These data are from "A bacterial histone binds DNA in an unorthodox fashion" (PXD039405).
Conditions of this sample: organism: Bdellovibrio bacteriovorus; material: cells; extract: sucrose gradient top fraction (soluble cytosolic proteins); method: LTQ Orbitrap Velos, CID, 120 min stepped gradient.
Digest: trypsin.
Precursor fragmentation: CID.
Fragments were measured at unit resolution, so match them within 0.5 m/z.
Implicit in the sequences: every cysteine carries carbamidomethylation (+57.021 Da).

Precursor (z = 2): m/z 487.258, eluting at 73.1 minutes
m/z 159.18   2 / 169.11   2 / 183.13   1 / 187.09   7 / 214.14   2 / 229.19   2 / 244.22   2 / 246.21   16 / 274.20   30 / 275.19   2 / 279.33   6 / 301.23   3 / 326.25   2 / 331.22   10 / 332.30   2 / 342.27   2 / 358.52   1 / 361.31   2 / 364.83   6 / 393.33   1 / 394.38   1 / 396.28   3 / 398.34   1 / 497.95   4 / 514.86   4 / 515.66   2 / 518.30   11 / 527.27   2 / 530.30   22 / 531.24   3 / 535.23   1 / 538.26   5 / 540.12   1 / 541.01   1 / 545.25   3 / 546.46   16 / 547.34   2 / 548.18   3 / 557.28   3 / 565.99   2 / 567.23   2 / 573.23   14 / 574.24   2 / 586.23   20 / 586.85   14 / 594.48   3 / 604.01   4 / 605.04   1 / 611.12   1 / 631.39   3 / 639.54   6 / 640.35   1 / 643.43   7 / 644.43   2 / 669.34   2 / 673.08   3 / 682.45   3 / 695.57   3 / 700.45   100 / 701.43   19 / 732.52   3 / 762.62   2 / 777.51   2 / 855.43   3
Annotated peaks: 244.22 (y2), 246.21 (a2), 274.20 (b2), 301.23 (y3), 331.22 (b3), 527.27 (b5-H2O), 530.30 (y6), 531.24 (y6 M+1), 545.25 (b5), 643.43 (y7), 644.43 (y7 M+1), 682.45 (y8-H2O), 700.45 (y8), 701.43 (y8 M+1)
Proposed peptide: SWGLTGAGPK, high, 98%
Modifications: none
Elemental formula: C44H68N12O13
Monoisotopic mass: 972.5029 Da
Share of listed intensity explained: 54%
Cleavages seen: 6 of 9
Organism: Bdellovibrio bacteriovorus
Precursor neutral mass: 972.501 Da
Residues whose order the peaks leave open: S1-W2, G6-A7, P9-K10